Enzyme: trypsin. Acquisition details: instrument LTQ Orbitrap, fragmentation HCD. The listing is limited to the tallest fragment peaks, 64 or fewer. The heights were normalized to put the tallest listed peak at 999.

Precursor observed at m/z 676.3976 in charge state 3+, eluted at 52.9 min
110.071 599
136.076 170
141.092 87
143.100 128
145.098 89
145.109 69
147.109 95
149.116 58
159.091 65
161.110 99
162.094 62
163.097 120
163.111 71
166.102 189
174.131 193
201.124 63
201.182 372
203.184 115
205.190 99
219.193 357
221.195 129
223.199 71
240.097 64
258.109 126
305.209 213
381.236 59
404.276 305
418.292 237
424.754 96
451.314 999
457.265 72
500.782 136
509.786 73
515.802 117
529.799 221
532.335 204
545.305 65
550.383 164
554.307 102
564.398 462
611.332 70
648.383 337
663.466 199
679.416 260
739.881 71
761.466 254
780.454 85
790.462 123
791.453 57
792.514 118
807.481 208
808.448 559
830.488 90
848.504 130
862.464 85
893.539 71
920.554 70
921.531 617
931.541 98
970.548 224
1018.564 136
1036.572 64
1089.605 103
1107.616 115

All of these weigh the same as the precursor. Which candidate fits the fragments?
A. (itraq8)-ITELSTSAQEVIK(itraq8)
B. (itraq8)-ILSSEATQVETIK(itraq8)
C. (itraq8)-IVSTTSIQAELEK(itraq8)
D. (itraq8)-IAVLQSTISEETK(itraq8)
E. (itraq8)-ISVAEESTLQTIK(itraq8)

Best fit: A

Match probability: 0.99
Interpreted peaks:
  451.314 y1
  564.398 y2
  663.466 y3
  792.514 y4
  920.554 y5
  418.292 b1
  648.383 b3
  761.466 b4
  848.504 b5
  1036.572 b7
  1107.616 b8
  830.488 b5-H2O
  931.541 b6-H2O
  1018.564 b7-H2O
  1089.605 b8-H2O
  305.209 tag ion
Looks chimeric with: (itraq8)-VQFELHYQEVK(itraq8)/3 at m/z 676.71, with b2 532.335, y2 550.383, y4 807.481, b4 808.448, b5 921.531, y5 970.548